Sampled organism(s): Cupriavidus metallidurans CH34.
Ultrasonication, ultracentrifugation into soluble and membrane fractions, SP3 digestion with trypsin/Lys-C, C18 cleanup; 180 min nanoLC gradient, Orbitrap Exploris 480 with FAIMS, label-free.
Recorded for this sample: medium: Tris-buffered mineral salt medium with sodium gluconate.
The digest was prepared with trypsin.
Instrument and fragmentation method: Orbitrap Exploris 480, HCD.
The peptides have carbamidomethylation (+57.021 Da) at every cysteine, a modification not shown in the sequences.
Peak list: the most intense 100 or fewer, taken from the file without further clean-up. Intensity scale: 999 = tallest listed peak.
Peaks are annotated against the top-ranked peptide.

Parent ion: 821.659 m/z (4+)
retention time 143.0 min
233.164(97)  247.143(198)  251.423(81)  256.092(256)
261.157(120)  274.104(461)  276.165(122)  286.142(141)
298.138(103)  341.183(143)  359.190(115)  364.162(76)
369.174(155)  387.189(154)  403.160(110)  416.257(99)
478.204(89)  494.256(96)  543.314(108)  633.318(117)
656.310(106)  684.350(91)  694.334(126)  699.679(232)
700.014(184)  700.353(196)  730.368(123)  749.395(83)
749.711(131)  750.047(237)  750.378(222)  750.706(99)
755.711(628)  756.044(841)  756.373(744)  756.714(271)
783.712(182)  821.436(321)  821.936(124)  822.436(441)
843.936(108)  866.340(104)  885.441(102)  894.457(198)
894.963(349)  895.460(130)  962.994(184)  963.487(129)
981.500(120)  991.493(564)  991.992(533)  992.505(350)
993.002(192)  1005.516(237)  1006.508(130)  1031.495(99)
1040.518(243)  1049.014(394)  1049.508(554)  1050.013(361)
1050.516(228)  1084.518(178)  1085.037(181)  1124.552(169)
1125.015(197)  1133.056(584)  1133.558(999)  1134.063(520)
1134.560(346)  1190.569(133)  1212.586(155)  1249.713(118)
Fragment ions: 416.257: y3 | 543.314: y9(2+) | 843.936: y14(2+) | 894.457: y15(2+) | 962.994: y16(2+) | 991.493: y17(2+) | 1049.014: y18(2+) | 699.679: y18(3+) | 1084.518: y19(2+) | 1133.056: y20(2+) | 755.711: y20(3+) | 274.104: b3 | 387.189: b4 | 633.318: b6 | 885.441: y15-18(2+) | 1040.518: y18-17(2+) | 1124.552: y20-17(2+) | 256.092: b3-18 | 369.174: b4-18 | 359.190: a4 | 247.143: internal FV | 286.142: internal LDG | 478.204: internal PAN(+0.98)GH | 700.014: y18(3+) iso1 | 700.353: y18(3+) iso2 | 756.044: y20(3+) iso1 | 756.373: y20(3+) iso2 | 756.714: y20(3+) iso3 | 894.963: y15(2+) iso1 | 895.460: y15(2+) iso2 | 963.487: y16(2+) iso1 | 991.992: y17(2+) iso1 | 1049.508: y18(2+) iso1 | 1050.013: y18(2+) iso2 | 1050.516: y18(2+) iso3 | 1133.558: y20(2+) iso1 | 1134.063: y20(2+) iso2 | 1134.560: y20(2+) iso3
Leading candidate: ADSLFVLDGTPAN(+0.98)GHTTEEIEAALREEIQR [90%]
Formula: C140H223N39O52 | Matched intensity: 69% | Species: Cupriavidus metallidurans | Order not fixed by the main ion series: A1-S3, F5-V6, L7-T10, T17-E21, A22-E27, I28-R30